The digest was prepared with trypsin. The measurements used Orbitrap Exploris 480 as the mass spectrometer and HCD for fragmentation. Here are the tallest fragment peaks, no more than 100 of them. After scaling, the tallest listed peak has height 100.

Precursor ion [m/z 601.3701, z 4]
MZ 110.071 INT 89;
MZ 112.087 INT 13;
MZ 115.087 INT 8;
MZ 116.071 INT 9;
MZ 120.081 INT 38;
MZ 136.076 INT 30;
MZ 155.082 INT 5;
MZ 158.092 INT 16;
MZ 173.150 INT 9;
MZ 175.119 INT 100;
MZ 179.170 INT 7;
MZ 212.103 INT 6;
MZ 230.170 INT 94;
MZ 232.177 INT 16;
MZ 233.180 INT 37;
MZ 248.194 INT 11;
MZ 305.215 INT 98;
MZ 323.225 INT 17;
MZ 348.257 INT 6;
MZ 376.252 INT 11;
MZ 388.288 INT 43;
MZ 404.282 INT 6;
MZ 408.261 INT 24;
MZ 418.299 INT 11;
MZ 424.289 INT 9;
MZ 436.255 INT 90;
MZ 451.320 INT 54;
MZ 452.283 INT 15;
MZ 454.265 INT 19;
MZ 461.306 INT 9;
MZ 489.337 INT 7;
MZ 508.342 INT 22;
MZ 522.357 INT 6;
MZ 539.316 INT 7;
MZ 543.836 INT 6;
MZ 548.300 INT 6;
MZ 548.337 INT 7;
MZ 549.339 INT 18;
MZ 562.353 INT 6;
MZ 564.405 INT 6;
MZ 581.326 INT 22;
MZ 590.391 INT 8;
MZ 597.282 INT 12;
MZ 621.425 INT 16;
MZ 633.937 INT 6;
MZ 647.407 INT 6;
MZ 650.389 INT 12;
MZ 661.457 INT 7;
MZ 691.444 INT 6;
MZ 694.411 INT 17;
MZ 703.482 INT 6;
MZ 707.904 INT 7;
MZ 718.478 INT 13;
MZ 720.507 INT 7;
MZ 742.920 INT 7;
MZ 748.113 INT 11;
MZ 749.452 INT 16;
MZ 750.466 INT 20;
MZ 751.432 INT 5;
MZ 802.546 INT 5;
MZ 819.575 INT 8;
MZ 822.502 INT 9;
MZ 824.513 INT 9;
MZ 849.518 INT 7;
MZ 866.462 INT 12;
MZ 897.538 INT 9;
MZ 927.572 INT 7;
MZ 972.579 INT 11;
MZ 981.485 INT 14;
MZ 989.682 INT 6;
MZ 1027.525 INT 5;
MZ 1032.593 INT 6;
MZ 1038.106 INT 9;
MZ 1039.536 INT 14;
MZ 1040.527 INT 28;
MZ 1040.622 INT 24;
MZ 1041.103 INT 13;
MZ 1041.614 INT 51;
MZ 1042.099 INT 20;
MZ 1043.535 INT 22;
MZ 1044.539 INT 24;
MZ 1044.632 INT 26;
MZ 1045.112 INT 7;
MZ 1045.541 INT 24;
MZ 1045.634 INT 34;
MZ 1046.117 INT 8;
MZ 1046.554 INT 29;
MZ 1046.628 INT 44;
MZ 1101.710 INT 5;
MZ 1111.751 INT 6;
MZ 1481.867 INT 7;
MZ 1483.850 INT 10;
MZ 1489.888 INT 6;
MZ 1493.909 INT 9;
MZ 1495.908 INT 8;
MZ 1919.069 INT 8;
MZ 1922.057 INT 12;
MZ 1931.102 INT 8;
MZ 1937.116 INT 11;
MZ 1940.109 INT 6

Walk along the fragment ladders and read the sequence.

Neutral mass 2401.451 Da (precursor m/z 601.3701, 4+).

y ions read from the C-terminal end; the starting point is water plus a proton (19.018):
y1 175.119: +156.101 = R
y3 720.507: +545.388 = a mass that would fit K(+304.21) + L/I
y4 819.575: +99.068 = V
y6 989.682: +170.107 = a mass that would fit A + V, or G + L/I
The gap from the last y ion to the whole peptide (MH+) is 1412.78, which corresponds to a gap that this step does not resolve

Series: b; read from: N-terminus; start: a proton (1.007):
b1 436.255: +435.248 = M with the terminal +304.21
b2 549.339: +113.084 = L/I
b3 650.389: +101.050 = T
b4 751.432: +101.043 = T
b5 866.462: +115.030 = D
b6 981.485: +115.023 = D

The complement of y 989.682 lies 432.30 from b 981.485: K(+304.21)

Combined: (tmtpro)-MLTTDDK(tmtpro)<gap 170.107>V<gap 545.388>R. These steps give only the mass of each gap. Read L as L or I.

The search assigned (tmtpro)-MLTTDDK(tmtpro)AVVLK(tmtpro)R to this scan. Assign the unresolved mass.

170.107 Da is AV, whose residues add up to 170.106.
545.388 Da is LK(tmtpro), whose residues add up to 545.386.
The peptide's calculated mass is 2401.455 Da.

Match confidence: confident, 99%
Assignments:
imm. R-17: 112.087
y1-17: 158.092
y1: 175.119
whole tag: 305.215
a1: 408.261
b1: 436.255
b2: 549.339
y2-17: 590.391
b3: 650.389
y3-17: 703.482
y3: 720.507
b8^2+: 742.920
b4: 751.432
y4-17: 802.546
y4: 819.575
b5: 866.462
y11^2+: 927.572
b6: 981.485
y6: 989.682